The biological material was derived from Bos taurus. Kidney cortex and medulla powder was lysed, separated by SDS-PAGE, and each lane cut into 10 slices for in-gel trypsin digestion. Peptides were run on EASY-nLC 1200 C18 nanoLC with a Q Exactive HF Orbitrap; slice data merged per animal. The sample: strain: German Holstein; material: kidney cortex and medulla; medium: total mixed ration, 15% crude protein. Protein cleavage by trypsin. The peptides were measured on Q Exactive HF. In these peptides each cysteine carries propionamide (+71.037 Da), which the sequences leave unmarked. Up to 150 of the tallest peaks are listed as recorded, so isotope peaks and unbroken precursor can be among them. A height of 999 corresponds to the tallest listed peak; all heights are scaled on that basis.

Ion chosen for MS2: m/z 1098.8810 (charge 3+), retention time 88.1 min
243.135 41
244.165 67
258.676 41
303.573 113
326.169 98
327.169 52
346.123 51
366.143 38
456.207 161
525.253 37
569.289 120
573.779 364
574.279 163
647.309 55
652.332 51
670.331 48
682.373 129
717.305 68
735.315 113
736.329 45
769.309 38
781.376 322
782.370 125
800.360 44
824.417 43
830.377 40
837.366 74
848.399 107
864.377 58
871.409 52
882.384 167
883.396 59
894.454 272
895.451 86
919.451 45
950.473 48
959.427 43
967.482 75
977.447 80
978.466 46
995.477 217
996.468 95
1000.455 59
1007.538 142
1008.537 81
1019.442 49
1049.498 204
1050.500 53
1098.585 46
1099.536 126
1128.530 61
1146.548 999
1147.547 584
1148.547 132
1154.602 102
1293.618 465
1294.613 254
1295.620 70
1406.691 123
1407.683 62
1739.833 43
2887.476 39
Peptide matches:
  LFSEEEFLPLDPTQELIFPPELMTMAEK [good, 90%]
Modified residues: none; Chemical formula: C152H232N30O47S2; Mass error: +2.6 ppm; Share of listed intensity explained: 65%; Bonds covered: 7 of 27; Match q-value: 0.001; Measured neutral mass: 3293.621 Da
Assignments: y9 = 1049.498, y9++ = 525.253, y10 +P = 1146.548, y10++ = 573.779, y11 +F = 1293.618, y11++ = 647.309, y12 +I = 1406.691, b6 = 735.315, b7 +F = 882.384, b8 +L = 995.477, y10-H2O = 1128.530, b6-H2O = 717.305, b7-H2O = 864.377, b8-H2O = 977.447, internal EL = 243.135, internal PLD = 326.169, internal SEE = 346.123, internal PTQE = 456.207, internal PTQEL = 569.289, internal PLDPTQ = 652.332, internal PTQELI = 682.373, y10++ M+1 = 574.279, y9 M+1 = 1050.500, y10 M+1 = 1147.547, y10 M+2 = 1148.547, y11 M+1 = 1294.613, y11 M+2 = 1295.620, y12 M+1 = 1407.683